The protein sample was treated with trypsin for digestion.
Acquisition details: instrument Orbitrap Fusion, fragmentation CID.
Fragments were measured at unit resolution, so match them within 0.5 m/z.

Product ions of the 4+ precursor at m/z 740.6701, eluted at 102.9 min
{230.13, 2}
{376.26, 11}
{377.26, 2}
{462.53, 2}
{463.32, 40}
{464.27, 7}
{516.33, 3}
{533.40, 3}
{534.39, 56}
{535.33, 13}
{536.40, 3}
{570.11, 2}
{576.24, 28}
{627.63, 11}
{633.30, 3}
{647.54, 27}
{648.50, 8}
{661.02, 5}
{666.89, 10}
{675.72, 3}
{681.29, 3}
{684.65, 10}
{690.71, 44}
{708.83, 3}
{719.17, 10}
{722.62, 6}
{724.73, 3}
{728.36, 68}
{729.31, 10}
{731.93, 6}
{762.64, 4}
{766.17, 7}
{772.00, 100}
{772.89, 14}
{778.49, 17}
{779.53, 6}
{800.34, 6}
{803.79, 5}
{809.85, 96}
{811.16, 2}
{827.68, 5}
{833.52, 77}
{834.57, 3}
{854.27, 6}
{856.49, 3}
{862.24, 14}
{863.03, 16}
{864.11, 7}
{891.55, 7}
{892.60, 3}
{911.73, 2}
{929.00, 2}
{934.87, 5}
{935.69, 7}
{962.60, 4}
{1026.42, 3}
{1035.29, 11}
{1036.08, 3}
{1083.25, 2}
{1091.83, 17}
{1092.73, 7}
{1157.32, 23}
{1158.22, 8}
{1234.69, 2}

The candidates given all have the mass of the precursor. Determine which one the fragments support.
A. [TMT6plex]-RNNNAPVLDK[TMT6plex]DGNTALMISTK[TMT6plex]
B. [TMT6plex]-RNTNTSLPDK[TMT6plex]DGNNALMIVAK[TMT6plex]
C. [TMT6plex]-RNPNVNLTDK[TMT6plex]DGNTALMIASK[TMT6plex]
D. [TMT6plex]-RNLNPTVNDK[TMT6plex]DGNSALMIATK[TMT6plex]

[TMT6plex]-RNPNVNLTDK[TMT6plex]DGNTALMIASK[TMT6plex], option C. b and y ion matches: 5 for A, 3 for B, 27 for C and 14 for D.

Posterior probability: 99%
Interpreted peaks: 376.26 -> y(1) +K[TMT6plex], 463.32 -> y(2) +S, 534.39 -> y(3) +A, 647.54 -> y(4) +I, 778.49 -> y(5) +M, 891.55 -> y(6) +L, 962.60 -> y(7) +A, 1234.69 -> y(10) +GNT, 911.73 -> y(13)^2 +DK[TMT6plex]D, 576.24 -> b(11)^3, 1035.29 -> b(15)^2, 690.71 -> b(15)^3, 1091.83 -> b(16)^2 +L, 728.36 -> b(16)^3, 1157.32 -> b(17)^2 +M, 772.00 -> b(17)^3, 809.85 -> b(18)^3 +I, 833.52 -> b(19)^3 +A, 862.24 -> b(20)^3 +S, 516.33 -> y(3)-H2O, 377.26 -> y(1) 13C, 464.27 -> y(2) 13C, 535.33 -> y(3) 13C, 648.50 -> y(4) 13C, 779.53 -> y(5) 13C, 892.60 -> y(6) 13C